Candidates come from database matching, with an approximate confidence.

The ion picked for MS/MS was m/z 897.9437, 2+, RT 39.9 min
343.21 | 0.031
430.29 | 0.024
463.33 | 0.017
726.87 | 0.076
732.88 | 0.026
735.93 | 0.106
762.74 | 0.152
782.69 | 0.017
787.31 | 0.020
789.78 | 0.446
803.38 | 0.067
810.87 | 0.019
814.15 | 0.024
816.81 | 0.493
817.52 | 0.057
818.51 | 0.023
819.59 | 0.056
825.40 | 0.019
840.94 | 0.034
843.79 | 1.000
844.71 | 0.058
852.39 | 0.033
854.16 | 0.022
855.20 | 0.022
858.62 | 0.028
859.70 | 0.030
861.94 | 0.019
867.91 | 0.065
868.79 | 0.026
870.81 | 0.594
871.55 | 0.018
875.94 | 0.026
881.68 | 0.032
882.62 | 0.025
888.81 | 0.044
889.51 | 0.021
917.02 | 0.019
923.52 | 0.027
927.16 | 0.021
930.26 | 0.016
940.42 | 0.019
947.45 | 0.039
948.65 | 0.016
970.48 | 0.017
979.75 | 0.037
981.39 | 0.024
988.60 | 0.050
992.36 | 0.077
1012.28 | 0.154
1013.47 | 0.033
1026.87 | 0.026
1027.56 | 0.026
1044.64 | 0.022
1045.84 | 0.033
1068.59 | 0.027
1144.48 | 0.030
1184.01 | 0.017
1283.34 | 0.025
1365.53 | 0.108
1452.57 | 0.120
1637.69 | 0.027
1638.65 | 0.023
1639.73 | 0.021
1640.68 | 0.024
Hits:
  [+229.1629]-ISPFEHQTYC[+57.0215]QR (prob. 0.90)
Molecular formula: C76[13C]4H120N21[15N]O23S | Mass error: +0.4 ppm | Intensity explained: 11% | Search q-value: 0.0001 | Order not fixed by the main ion series: P3-E5, T8-R12
Peak assignments: 1452.57 is y11+, 1365.53 is y10+, 992.36 is y7+, 726.87 is y11++, 803.38 is b5+, 343.21 is b1+, 1068.59 is b7+, 430.29 is b2+, 940.42 is b6+

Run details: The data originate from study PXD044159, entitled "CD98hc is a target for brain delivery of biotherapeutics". Species of origin: Homo sapiens. The proteins were cleaved with trypsin. MS instrument: Orbitrap Fusion | fragmentation: CID. Expect fragment mass errors of up to 0.5 m/z.